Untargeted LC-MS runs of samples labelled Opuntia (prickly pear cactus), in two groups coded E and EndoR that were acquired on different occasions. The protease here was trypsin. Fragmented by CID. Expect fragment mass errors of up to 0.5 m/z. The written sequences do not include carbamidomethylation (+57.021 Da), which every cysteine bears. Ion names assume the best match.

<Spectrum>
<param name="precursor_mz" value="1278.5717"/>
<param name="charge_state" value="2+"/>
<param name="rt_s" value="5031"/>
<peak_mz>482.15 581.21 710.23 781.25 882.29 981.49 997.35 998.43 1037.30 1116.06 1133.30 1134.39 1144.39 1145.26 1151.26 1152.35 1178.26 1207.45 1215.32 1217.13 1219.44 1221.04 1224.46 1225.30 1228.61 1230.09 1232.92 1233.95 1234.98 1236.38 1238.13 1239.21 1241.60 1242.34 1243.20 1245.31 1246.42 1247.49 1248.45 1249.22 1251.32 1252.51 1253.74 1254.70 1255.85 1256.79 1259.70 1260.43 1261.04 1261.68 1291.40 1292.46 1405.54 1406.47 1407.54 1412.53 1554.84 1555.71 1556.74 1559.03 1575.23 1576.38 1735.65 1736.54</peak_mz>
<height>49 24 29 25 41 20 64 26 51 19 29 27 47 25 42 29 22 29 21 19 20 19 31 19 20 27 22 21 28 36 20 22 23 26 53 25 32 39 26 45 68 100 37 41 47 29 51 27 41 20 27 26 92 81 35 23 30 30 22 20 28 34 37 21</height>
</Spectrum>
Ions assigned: 482.15 (y4) | 581.21 (y5) | 710.23 (y6) | 781.25 (y7) | 882.29 (y8) | 997.35 (y9) | 1144.39 (y10) | 1291.40 (y11) | 1405.54 (y12) | 1735.65 (y15) | 1207.45 (y21 2+) | 1243.20 (y22 2+) | 1151.26 (b11) | 1412.53 (b13) | 1133.30 (b11-H2O) | 998.43 (y9 M+1) | 1145.26 (y10 M+1) | 1152.35 (b11 M+1) | 1292.46 (y11 M+1) | 1406.47 (y12 M+1) | 1736.54 (y15 M+1)
Candidates:
#1 AAFDTSLDCGINFFDTAEVYGSR, probability 99%
Modified residues: only the fixed ones; Elemental formula: C112H162N28O39S; Calculated monoisotopic mass: 2555.1275 Da; Matched intensity: 38%; Bonds covered: 12 of 22; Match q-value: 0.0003; Order taken from the database: F3-D8, C9-I11, Y20-R23